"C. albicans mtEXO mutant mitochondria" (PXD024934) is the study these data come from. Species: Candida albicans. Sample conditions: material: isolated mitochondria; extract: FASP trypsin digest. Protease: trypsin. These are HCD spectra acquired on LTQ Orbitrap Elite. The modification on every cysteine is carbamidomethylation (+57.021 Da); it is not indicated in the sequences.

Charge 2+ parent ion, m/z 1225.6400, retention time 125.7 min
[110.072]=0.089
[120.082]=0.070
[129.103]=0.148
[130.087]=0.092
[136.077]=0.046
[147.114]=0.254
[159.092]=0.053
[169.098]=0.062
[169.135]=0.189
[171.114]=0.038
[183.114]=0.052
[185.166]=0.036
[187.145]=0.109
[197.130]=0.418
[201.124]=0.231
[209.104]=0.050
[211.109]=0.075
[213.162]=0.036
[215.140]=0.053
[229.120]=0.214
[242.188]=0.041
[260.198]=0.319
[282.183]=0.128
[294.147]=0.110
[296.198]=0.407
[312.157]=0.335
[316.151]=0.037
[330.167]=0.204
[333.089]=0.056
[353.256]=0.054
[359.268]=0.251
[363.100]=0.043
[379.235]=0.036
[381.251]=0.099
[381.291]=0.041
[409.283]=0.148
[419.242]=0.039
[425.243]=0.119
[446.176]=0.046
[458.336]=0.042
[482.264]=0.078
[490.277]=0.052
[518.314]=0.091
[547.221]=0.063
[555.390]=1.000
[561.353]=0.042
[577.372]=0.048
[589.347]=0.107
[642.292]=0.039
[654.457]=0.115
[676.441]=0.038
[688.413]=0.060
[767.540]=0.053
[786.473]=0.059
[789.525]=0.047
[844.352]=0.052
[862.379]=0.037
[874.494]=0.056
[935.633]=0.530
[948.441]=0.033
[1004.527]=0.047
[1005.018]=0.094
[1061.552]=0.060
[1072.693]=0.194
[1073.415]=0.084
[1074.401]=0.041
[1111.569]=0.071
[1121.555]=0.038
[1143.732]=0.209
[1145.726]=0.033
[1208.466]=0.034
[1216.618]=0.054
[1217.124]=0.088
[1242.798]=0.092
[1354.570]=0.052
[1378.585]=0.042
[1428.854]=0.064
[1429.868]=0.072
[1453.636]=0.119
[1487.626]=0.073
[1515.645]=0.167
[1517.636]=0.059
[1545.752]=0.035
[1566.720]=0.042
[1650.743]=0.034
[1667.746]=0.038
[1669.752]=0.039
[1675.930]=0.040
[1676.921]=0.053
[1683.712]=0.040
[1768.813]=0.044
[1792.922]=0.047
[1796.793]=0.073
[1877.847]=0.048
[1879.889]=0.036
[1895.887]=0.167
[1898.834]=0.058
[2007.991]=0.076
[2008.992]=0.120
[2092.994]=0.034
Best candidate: EVTLGCDSCWVAHPALVPVVLK (prob. 0.99)
Modifications: only the fixed ones
Theoretical neutral mass: 2449.2498 Da
Matched intensity: 74%
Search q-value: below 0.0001
Neutral mass: 2449.265 Da
Peak annotations:
m/z 110.07: immonium H
m/z 129.10: y1-18
m/z 130.09: y1-17
m/z 147.11: y1
m/z 159.09: immonium W
m/z 169.10: PA internal
m/z 169.14: VP-28 internal
m/z 171.11: LG internal
m/z 185.17: LV-28 internal
m/z 187.15: TL-28 internal
m/z 197.13: VP internal
m/z 201.12: a2
m/z 209.10: AH internal
m/z 211.11: b2-18
m/z 213.16: LV internal
m/z 215.14: TL internal
m/z 229.12: b2
m/z 242.19: y2-18
m/z 260.20: y2
m/z 282.18: PAL internal
m/z 296.20: VPV internal
m/z 312.16: b3-18
m/z 330.17: b3
m/z 333.09: GCD internal
m/z 359.27: y3
m/z 363.10: CDS internal
m/z 381.25: PALV internal
m/z 409.28: LVPV internal
m/z 419.24: HPAL internal
m/z 425.24: b4-18
m/z 446.18: LGCD internal
m/z 458.34: y4
m/z 482.26: b5-18
m/z 555.39: y5
m/z 577.37: PALVPV internal
m/z 642.29: b6-18
m/z 654.46: y6
m/z 767.54: y7
m/z 844.35: b8-18
m/z 935.63: y9
m/z 948.44: b17^2
m/z 1004.53: y18^2
m/z 1072.69: y10
m/z 1111.57: y20^2
m/z 1143.73: y11
m/z 1208.47: b10
m/z 1216.62: prec-18^2
m/z 1217.12: prec-17^2
m/z 1242.80: y12
m/z 1378.59: b12
m/z 1515.65: b13
m/z 1675.93: y15
m/z 1676.92: y15 isotope
m/z 1895.89: b17